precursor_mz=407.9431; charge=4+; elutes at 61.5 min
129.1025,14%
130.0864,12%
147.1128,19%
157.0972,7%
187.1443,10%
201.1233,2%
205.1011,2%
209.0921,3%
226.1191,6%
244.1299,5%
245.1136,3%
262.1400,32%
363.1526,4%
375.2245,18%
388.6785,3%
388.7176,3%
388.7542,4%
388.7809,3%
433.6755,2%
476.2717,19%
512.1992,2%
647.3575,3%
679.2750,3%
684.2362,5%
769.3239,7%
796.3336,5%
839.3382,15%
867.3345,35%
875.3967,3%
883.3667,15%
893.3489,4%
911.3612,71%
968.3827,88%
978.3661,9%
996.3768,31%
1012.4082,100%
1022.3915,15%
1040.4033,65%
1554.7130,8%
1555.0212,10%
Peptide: TMEGINLNELTLDK with a calcium ion in place of two protons (+37.947 Da) (unlocalised)
Confidence: high, 90%
Protein: Arginine deiminase (arcA, A0AAE6IX00)
Location: 122-135
Precursor neutral mass: 1627.743 Da
Assignments: a9 (1012.4082); b8 (911.3612); b9 (1040.4033); y2 (262.1400); y1 (147.1128); y4 (476.2717); y3 (375.2245); a8 (883.3667); b9-18 (1022.3915); y1-18 (129.1025); y1-17 (130.0864); y2-18 (244.1299); b6 (684.2362); b8-18 (893.3489); y2-17 (245.1136); a2 (205.1011)

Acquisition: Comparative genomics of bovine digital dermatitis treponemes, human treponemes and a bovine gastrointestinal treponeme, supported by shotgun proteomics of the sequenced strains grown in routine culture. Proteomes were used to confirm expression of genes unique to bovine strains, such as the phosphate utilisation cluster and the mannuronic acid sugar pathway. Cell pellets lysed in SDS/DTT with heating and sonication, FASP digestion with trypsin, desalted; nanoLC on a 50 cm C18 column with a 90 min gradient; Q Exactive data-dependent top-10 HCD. The sample: organism: Treponema phagedenis; material: cell pellet. Digested with trypsin. The instrument in this experiment was Q Exactive.